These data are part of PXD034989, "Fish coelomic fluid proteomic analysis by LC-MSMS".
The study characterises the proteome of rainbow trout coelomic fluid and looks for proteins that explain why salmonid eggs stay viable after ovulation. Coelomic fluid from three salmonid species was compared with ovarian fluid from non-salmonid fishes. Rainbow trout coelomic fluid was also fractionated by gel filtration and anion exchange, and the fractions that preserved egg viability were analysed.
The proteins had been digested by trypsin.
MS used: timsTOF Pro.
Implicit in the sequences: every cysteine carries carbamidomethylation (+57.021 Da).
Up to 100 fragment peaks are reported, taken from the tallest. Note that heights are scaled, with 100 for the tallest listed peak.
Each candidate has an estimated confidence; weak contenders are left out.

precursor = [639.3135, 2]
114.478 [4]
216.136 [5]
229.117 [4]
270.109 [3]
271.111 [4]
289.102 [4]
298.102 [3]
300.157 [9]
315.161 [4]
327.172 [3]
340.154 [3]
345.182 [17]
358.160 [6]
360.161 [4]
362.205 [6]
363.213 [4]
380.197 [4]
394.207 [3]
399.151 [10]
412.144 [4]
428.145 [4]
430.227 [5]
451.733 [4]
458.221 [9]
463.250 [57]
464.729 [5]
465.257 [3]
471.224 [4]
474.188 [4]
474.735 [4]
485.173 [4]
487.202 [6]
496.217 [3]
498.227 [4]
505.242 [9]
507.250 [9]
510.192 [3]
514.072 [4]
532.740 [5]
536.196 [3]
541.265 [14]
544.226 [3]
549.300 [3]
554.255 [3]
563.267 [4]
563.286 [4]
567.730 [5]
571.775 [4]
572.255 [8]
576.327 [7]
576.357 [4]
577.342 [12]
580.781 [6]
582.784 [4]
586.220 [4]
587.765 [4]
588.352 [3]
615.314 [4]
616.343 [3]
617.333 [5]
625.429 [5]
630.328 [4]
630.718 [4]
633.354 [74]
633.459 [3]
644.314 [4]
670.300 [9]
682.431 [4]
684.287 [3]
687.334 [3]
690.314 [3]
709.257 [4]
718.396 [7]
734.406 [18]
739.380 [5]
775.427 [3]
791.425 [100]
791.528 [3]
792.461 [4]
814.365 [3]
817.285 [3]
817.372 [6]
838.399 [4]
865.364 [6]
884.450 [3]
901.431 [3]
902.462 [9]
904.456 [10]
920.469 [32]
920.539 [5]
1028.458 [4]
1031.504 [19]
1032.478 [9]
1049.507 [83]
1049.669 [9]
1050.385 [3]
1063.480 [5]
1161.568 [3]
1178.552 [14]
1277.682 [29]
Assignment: VEEEGTGITQSK (prob. 99%)
Modifications: none | Elemental formula: C52H88N14O23 | Calculated monoisotopic mass: 1276.6147 Da | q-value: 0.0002 | Residues whose order the peaks leave open: Q10-K12
Peak identities: {"216.136": "y(2)-H2O", "229.117": "b(2)", "340.154": "b(3)-H2O", "358.160": "b(3)", "362.205": "y(3)", "430.227": "internal ITQS", "451.733": "y(9)-H2O^2+", "463.250": "y(4)", "487.202": "b(4)", "544.226": "b(5)", "576.327": "y(5)", "580.781": "y(11)-H2O^2+", "633.354": "y(6)", "684.287": "b(7)-H2O", "734.406": "y(7)", "791.425": "y(8)", "902.462": "y(9)-H2O", "920.469": "y(9)", "1031.504": "y(10)-H2O", "1032.478": "y(10)-NH3", "1049.507": "y(10)", "1178.552": "y(11)"}